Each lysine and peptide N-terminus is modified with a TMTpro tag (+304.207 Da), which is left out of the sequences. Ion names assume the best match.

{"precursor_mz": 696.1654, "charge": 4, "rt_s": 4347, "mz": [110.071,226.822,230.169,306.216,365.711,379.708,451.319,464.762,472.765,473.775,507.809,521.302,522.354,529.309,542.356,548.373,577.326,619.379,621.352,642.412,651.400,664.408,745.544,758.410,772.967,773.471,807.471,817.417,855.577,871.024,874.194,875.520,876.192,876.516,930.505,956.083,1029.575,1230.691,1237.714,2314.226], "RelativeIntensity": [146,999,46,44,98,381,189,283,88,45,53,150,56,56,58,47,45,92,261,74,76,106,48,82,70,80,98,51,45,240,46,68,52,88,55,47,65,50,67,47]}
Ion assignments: 110.071 = H immonium | 379.708 = b5++ | 451.319 = y1 | 464.762 = b7++ | 521.302 = b8++ | 522.354 = y2 | 542.356 = y4++ | 621.352 = b4 | 642.412 = y6++ | 651.400 = y3 | 758.410 = b5 | 772.967 = y8++ | 773.471 = y8++ 13C | 807.471 = y17+++ | 871.024 = y10++ | 956.083 = y12++ | 1237.714 = b10
Call: GGTTHIGLPVFNTVKEAK (very high, 99%)
Modifications: only the fixed ones
Elemental formula: C108[13C]21H212N26[15N]6O34
Matched intensity: 50%
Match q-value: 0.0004
Taxon: Bdellovibrio bacteriovorus
Observed mass: 2780.632 Da

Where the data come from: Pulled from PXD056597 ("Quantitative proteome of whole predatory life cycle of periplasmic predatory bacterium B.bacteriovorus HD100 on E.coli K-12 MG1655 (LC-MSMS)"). This sample is of Bdellovibrio bacteriovorus HD100 origin. The sample: strain: HD100 and K-12 MG1655; material: cell pellet; genotype: wild type; medium: Ca/HEPES buffer. The proteins underwent trypsin digestion. Acquisition instrument: Orbitrap Fusion Lumos.